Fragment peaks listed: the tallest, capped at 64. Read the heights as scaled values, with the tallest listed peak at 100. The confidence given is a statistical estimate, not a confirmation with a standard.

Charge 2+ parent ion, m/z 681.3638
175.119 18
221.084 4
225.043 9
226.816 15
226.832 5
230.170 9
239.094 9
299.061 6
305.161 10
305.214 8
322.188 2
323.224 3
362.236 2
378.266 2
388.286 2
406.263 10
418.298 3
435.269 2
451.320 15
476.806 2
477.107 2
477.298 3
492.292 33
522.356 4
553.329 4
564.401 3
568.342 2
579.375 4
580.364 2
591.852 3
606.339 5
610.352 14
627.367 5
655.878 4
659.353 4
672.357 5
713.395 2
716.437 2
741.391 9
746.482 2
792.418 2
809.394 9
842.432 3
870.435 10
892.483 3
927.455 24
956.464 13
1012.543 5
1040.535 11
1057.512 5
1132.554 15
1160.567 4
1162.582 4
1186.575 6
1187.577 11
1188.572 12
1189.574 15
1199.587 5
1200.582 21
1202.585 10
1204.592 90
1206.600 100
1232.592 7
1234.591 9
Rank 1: (tmtpro)-TFGMEGLFR
Posterior probability: 0.99
Molecular formula: C56[13C]7H97N13[15N]2O16S | Share of listed intensity explained: 30% | Backbone bonds with an ion: 8 of 8 | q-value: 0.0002 | Residues whose order the peaks leave open: none
Fragment ions: 175.12 is y1 | 305.16 is y2-NH3 | 305.21 is cleaved tag | 322.19 is y2 | 378.27 is a1 | 406.26 is b1 | 435.27 is y3 | 492.29 is y4 | 553.33 is b2 | 610.35 is b3 | 672.36 is precursor-H2O(2+) | 713.40 is a4 | 741.39 is b4 | 809.39 is y7 | 870.44 is b5 | 927.46 is b6 | 956.46 is y8 | 1012.54 is a7 | 1040.54 is b7

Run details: enzyme=trypsin. The peptides were measured on Orbitrap Fusion Lumos.